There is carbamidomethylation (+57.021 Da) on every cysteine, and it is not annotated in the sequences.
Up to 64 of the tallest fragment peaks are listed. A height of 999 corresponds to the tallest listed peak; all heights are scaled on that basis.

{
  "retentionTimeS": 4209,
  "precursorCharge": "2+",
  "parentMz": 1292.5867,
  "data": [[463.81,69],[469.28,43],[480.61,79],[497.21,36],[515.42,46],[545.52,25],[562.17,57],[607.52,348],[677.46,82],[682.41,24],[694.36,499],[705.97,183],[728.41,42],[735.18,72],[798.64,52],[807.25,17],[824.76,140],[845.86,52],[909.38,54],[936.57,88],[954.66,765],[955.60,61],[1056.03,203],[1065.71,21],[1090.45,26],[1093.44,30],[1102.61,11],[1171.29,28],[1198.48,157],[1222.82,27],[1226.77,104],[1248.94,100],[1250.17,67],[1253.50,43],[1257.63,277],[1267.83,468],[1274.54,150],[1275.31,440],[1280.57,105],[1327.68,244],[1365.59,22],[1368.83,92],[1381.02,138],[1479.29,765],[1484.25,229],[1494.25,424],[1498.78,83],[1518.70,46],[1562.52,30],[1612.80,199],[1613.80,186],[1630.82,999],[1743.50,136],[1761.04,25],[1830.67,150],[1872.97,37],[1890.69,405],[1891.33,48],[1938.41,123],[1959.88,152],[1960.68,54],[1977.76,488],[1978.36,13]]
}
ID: LGVNLPCSLPFESM[Oxidation]TDLSPFDDN, 0.90
Molecular formula: C112H170N26O40S2 | Calculated mass: 2583.1509 Da | Mass error: +3.1 ppm | Cleavages seen: 9 of 22 | Observed mass: 2583.159 Da | Stretches of unproven order: L1-L5, P6-C7, P10-F11, S13-D16, P19-N23
Interpreted peaks:
* 469.28 = a5
* 497.21 = b5
* 607.52 = y5
* 694.36 = y6
* 807.25 = y7
* 936.57 = b9-H2O
* 954.66 = b9
* 955.60 = b9 13C
* 1198.48 = b11
* 1257.63 = y11
* 1327.68 = b12
* 1612.80 = y14-H2O
* 1613.80 = y14-H2O 13C
* 1630.82 = y14
* 1743.50 = y15
* 1830.67 = y16
* 1872.97 = b17-H2O
* 1890.69 = b17
* 1959.88 = b18-H2O
* 1960.68 = b18-H2O 13C
* 1977.76 = b18

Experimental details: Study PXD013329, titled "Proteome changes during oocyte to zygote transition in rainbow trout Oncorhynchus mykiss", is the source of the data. Organism of origin: Oncorhynchus mykiss. Enzymatic digestion was performed using trypsin. Spectra from LTQ Orbitrap Elite, fragmentation method CID. The fragment scans are low resolution (about ±0.5 m/z).